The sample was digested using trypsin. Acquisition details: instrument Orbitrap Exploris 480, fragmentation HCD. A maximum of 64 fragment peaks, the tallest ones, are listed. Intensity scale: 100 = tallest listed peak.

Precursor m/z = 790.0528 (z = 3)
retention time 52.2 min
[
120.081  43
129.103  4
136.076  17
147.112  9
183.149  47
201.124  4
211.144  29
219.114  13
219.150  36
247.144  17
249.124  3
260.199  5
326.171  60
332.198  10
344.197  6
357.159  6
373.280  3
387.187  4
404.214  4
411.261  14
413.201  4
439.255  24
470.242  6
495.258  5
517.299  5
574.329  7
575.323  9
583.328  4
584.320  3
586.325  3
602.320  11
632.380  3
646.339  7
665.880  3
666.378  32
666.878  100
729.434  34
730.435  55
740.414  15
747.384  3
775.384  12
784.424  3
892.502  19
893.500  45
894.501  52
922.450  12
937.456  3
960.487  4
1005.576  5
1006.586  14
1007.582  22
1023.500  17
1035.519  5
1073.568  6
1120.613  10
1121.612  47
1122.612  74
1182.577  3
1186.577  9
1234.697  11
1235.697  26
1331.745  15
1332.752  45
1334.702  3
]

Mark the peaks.
147.112: y1+ +K
404.214: y3+ +QE
517.299: y4+ +L
646.339: y5+ +E
775.384: y6+ +E
922.450: y7+ +F
1023.500: y8+ +T
1186.577: y9+ +Y
937.456: y16++
219.114: b2+ +FA
332.198: b3+ +L
495.258: b4+ +Y
1035.519: b10+
1182.577: b11+ +F
129.103: y1-H2O+
387.187: y3-NH3+
120.081: Imm-F
136.076: Imm-Y

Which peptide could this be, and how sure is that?
FALYPTVDGAFYTFEELQEK [0.99]
Another precursor seems to contribute: VFPLDIYPMQLLK [z=2] - b2+ 247.144, y2+ 260.199, b3+ 344.197, y3+ 373.280, y5+ 632.380, y6+ 729.434, y7+ 892.502, y8+ 1005.576, y9+ 1120.613